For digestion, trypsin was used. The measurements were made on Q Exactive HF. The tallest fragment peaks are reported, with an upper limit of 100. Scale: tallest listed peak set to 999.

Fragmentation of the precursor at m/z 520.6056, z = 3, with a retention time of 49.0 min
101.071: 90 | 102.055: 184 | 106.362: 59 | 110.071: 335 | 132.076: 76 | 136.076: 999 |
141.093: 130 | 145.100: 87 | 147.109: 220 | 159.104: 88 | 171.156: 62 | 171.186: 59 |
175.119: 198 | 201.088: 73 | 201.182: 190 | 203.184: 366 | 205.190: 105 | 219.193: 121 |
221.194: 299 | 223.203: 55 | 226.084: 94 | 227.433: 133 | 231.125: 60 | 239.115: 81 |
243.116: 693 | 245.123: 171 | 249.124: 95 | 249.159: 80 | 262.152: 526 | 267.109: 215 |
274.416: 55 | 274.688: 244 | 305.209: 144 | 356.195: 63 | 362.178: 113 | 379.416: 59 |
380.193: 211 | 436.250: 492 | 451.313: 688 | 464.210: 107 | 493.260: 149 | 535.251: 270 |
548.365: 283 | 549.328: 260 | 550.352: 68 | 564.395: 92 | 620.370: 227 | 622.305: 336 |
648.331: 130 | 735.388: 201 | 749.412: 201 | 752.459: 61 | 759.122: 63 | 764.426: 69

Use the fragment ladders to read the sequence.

The precursor sits at m/z 520.6056 with charge 3+, so the neutral mass is 1558.795 Da.

From a start of water plus a proton (19.018), the y ions read from the C-terminal end:
y1 175.119: +156.101 = R
y2 262.152: +87.033 = S
y4 464.210: +202.058 = a gap that may be A + M, or D + S (this step gives no order)
y5 535.251: +71.041 = A
y6 648.331: +113.080 = L/I
Mass difference, last y ion to MH+: 911.47 = a stretch that the mass alone does not identify

The b series goes from the N-terminus, and its starting value is a proton (1.007):
b1 436.250: +435.243 = M with the terminal +304.21
b2 549.328: +113.078 = L/I
b3 620.370: +71.042 = A
b4 749.412: +129.042 = E

From b 749.412, y 648.331 and the neutral mass: 163.07 = Y

Sequence with mass gaps: [+304.2054]-MLAEYLA[202.058 Da]SR. Any L could be I.

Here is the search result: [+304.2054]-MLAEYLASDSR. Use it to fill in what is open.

Gap 202.058 -> SD (202.059)
Peptide mass: 1558.797 Da (calculated).

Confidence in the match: 0.99
Interpreted peaks: {"immonium Y": 136.076, "y2": 262.152, "b1": 436.250, "y5": 535.251, "b2": 549.328, "b3": 620.370, "b4": 749.412, "y1": 175.119, "immonium E": 102.055, "y2-17": 245.123, "y6": 648.331, "y4": 464.210}